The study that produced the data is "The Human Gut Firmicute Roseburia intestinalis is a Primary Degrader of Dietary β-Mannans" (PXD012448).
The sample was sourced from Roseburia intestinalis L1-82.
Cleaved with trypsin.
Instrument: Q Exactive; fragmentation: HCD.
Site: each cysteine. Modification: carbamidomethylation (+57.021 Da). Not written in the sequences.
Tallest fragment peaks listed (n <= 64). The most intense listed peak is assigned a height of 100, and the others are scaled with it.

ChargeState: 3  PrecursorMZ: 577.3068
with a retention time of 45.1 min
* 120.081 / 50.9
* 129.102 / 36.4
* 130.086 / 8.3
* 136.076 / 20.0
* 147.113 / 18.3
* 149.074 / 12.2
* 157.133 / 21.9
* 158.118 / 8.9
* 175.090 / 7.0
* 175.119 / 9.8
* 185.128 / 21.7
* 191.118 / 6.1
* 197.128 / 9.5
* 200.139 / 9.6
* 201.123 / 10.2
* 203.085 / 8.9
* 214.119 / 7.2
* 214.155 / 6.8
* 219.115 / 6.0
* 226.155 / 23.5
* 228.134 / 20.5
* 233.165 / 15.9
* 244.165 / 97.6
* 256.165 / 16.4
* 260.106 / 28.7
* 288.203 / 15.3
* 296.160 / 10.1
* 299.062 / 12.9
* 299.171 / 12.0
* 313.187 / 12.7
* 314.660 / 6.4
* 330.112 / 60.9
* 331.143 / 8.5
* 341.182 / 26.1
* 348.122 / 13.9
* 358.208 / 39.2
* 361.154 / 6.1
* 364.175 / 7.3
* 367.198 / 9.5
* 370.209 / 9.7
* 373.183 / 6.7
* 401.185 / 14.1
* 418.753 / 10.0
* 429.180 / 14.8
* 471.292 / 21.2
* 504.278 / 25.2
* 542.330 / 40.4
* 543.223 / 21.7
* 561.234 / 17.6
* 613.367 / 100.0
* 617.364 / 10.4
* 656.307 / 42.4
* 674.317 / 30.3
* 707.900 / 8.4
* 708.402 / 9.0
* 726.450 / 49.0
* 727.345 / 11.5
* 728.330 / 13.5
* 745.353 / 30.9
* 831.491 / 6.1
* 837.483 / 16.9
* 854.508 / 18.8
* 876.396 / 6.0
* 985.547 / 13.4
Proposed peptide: EAM(ox)VNIAMQIAALNPK, 0.99
Elemental formula: C74H128N20O23S2; Mass error: +4.8 ppm; Bonds covered: 12 of 15; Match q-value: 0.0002; From protein: Elongation factor Ts (tsf, C7GBS4); Taxon: Roseburia intestinalis
Labelled peaks:
* 120.081 / 50.9 = none
* 129.102 / 36.4 = y1-H2O+
* 130.086 / 8.3 = y1-NH3+
* 136.076 / 20.0 = none
* 147.113 / 18.3 = y1+
* 149.074 / 12.2 = none
* 157.133 / 21.9 = IA-CO internal
* 158.118 / 8.9 = none
* 175.090 / 7.0 = AM-CO internal
* 175.119 / 9.8 = none
* 185.128 / 21.7 = IA internal
* 191.118 / 6.1 = none
* 197.128 / 9.5 = none
* 200.139 / 9.6 = NI-CO internal
* 201.123 / 10.2 = none
* 203.085 / 8.9 = AM internal
* 214.119 / 7.2 = VN internal
* 214.155 / 6.8 = none
* 219.115 / 6.0 = none
* 226.155 / 23.5 = y2-H2O+
* 228.134 / 20.5 = NI internal
* 233.165 / 15.9 = none
* 244.165 / 97.6 = y2+
* 256.165 / 16.4 = IAA internal
* 260.106 / 28.7 = MQ internal
* 288.203 / 15.3 = none
* 296.160 / 10.1 = none
* 299.062 / 12.9 = none
* 299.171 / 12.0 = NIA internal
* 313.187 / 12.7 = QIA internal
* 314.660 / 6.4 = none
* 330.112 / 60.9 = b3-H2O+
* 331.143 / 8.5 = AMQ internal
* 341.182 / 26.1 = y3-NH3+
* 348.122 / 13.9 = b3+
* 358.208 / 39.2 = y3+
* 361.154 / 6.1 = M(ox)VN internal
* 364.175 / 7.3 = none
* 367.198 / 9.5 = none
* 370.209 / 9.7 = AALN internal
* 373.183 / 6.7 = none
* 401.185 / 14.1 = none
* 418.753 / 10.0 = none
* 429.180 / 14.8 = b4-H2O+
* 471.292 / 21.2 = y4+
* 504.278 / 25.2 = none
* 542.330 / 40.4 = y5+
* 543.223 / 21.7 = b5-H2O+
* 561.234 / 17.6 = b5+
* 613.367 / 100.0 = y6+
* 617.364 / 10.4 = none
* 656.307 / 42.4 = b6-H2O+
* 674.317 / 30.3 = b6+
* 707.900 / 8.4 = none
* 708.402 / 9.0 = none
* 726.450 / 49.0 = y7+
* 727.345 / 11.5 = b7-H2O+
* 728.330 / 13.5 = b7-NH3+
* 745.353 / 30.9 = b7+
* 831.491 / 6.1 = none
* 837.483 / 16.9 = y8-NH3+
* 854.508 / 18.8 = y8+
* 876.396 / 6.0 = b8+
* 985.547 / 13.4 = y9+